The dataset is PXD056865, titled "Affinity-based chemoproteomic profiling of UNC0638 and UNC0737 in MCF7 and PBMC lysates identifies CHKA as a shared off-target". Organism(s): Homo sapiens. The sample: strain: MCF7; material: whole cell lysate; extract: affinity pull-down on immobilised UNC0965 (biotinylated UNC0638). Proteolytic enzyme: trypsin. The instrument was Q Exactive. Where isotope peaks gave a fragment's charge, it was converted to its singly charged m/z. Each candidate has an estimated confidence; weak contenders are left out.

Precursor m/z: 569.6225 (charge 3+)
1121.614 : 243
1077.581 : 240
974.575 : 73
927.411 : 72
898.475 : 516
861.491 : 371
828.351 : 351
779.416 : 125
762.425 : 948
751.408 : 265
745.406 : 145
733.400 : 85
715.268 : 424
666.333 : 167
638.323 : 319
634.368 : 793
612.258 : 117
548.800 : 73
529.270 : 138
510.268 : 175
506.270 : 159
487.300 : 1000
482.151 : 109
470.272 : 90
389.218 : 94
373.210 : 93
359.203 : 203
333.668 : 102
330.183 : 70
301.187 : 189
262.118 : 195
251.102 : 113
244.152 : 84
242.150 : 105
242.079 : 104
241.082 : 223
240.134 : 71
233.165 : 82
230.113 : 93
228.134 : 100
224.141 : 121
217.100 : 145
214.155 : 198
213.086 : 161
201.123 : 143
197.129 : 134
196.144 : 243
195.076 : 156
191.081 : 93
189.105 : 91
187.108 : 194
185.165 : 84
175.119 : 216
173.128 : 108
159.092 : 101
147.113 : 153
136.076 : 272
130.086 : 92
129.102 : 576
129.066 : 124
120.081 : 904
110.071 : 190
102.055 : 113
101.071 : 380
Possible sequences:
1) QEDGSLCLVQFPSRK, 99%
PTMs: none
Chemical formula: C73H119N21O24S
Monoisotopic mass: 1705.8458 Da
Precursor mass error: -0.0 ppm
Matched intensity: 57%
Bond coverage: 7 of 14
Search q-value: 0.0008
Protein: Signal recognition particle 19 kDa protein (SRP19, P09132)
Species: Homo sapiens
Measured neutral mass: 1705.846 Da
Peak identities: {"y4": 487.300, "y6": 762.425, "imm F": 120.081, "y5": 634.368, "y1-18": 129.102, "b7-18": 715.268, "a1": 101.071, "y7": 861.491, "b8-18": 828.351, "y9": 1077.581, "b2-17": 241.082, "y1": 147.113, "internal LC": 217.100, "y6-17": 745.406, "internal SL": 201.123, "b6-18": 612.258, "imm E": 102.055, "internal SL-28": 173.128, "internal VQ": 228.134, "a2": 230.113, "y1-17": 130.086, "internal LC-28": 189.105, "y4-17": 470.272, "y4^2": 244.152, "y8": 974.575, "b9-18": 927.411, "internal LCL": 330.183}